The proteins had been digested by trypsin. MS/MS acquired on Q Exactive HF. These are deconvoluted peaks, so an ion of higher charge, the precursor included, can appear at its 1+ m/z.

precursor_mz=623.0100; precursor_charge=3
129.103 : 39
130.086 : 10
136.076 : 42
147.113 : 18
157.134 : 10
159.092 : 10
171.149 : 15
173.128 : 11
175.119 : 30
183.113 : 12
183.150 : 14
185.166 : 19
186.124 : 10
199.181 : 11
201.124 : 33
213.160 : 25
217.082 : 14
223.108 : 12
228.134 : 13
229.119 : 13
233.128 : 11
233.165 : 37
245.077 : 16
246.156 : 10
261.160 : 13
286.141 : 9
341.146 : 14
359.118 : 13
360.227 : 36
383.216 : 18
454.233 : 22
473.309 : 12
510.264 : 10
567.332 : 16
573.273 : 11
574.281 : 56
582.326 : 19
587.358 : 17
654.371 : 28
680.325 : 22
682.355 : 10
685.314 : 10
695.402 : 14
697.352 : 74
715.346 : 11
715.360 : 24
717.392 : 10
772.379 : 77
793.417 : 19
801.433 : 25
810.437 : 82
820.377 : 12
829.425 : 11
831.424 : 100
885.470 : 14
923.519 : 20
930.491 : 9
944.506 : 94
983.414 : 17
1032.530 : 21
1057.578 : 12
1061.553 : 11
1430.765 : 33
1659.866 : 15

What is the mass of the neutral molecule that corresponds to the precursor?
1866.008 Da. Working: subtract the proton mass 1.00728 from the m/z, then multiply by 3.

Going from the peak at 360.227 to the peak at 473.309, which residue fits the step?
The step is 113.082; leucine or isoleucine (L/I) has residue mass 113.084 and matches it.

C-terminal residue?
The residue is lysine (K).

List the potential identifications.
1) DLKPENLLLDENLNVK, probability 99%

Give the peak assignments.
[(147.11, "y1"), (360.23, "y3"), (473.31, "y4"), (587.36, "y5"), (831.42, "y7"), (944.51, "y8"), (229.12, "b2"), (697.35, "b6"), (810.44, "b7"), (923.52, "b8"), (129.10, "y1-H2O"), (130.09, "y1-NH3"), (680.33, "b6-NH3"), (793.42, "b7-NH3"), (201.12, "a2"), (341.15, "int PEN"), (359.12, "int DEN"), (454.23, "int PENL")]

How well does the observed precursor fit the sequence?
The theoretical value, m/z 623.0106, yields a relative error of -0.9 ppm.